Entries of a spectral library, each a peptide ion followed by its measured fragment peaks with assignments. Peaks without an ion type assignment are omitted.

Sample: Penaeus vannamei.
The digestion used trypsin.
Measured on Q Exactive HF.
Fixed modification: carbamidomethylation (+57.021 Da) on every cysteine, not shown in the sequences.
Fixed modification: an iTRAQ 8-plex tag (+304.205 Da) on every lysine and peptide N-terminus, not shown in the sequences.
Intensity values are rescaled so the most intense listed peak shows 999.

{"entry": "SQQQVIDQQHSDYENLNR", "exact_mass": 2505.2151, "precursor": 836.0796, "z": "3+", "mz": [101.071, 110.071, 112.087, 136.075, 158.093, 175.118, 392.241, 516.289, 520.298, 574.260, 645.328, 648.363, 776.415, 808.388, 875.477, 923.415, 1010.458, 1103.597, 1147.504], "intensity": [373, 839, 241, 143, 173, 999, 270, 223, 377, 179, 136, 369, 474, 616, 480, 294, 636, 267, 362], "label": ["immonium Q", "immonium H", "immonium R-NH3", "immonium Y", "y1-NH3", "y1", "b1", "y4", "b2", "y9 2+", "y5", "b3", "b4", "y6", "b5", "y7", "y8", "b7", "y9"]}
P(correct): 99%

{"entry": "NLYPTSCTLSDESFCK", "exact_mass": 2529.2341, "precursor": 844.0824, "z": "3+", "mz": [133.043, 136.076, 181.097, 199.108, 203.066, 245.076, 268.129, 286.139, 306.176, 314.098, 332.109, 419.249, 451.312, 504.339, 532.333, 611.343, 667.402, 695.397, 758.412, 875.488, 893.496, 956.487, 962.526, 974.486, 980.531, 1089.515, 1140.550, 1158.538, 1176.545, 1223.598, 1241.603, 1289.628, 1354.704], "intensity": [66, 91, 37, 60, 53, 26, 74, 34, 39, 36, 48, 220, 267, 92, 407, 366, 168, 999, 192, 36, 101, 41, 50, 81, 76, 78, 44, 26, 143, 86, 82, 29, 35], "label": ["immonium C(cam)", "immonium Y", "internal PT-H2O", "internal PT", "internal SD", "internal DE", "internal PTS-H2O", "internal PTS", "y2 2+", "internal SDE-H2O", "internal SDE", "b1", "y1", "a2", "b2", "y2", "a3", "b3", "y3", "b5-H2O", "b5", "y5-H2O", "b6-H2O", "y5", "b6", "y6", "b7", "y7-H2O", "y7", "b8-H2O", "b8", "y8", "b9"]}
P(correct): 99%

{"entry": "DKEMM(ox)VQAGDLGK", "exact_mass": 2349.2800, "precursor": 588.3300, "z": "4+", "mz": [101.071, 104.053, 420.236, 451.314, 490.326, 491.292, 508.336, 556.811, 621.426, 630.329, 679.864, 743.892, 865.431], "intensity": [151, 421, 284, 666, 220, 493, 999, 735, 207, 807, 228, 202, 217], "label": ["immonium Q", "immonium M", "b1", "y1", "y2-H2O", "b3 2+", "y2", "b4 2+", "y3", "b5 2+", "b6 2+", "b7 2+", "b10 2+"]}
P(correct): 95%

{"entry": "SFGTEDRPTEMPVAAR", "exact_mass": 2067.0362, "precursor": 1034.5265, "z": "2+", "mz": [175.119, 339.203, 392.242, 513.313, 539.308, 564.304, 621.815, 644.357, 826.421, 876.429, 911.947, 941.448, 947.476, 971.499, 1025.521, 1026.014, 1097.558, 1110.570, 1127.598, 1424.696], "intensity": [853, 315, 222, 156, 86, 307, 90, 390, 138, 107, 117, 519, 117, 445, 462, 999, 117, 159, 323, 130], "label": ["y1", "internal PVAA", "b1", "y5", "b2", "y10 2+", "y11 2+", "y6", "b5", "b13 2+", "b14 2+", "b6", "b15 2+", "y9", "precursor-H2O 2+", "precursor-NH3 2+", "b7", "y10-NH3", "y10", "b10"]}
P(correct): 99%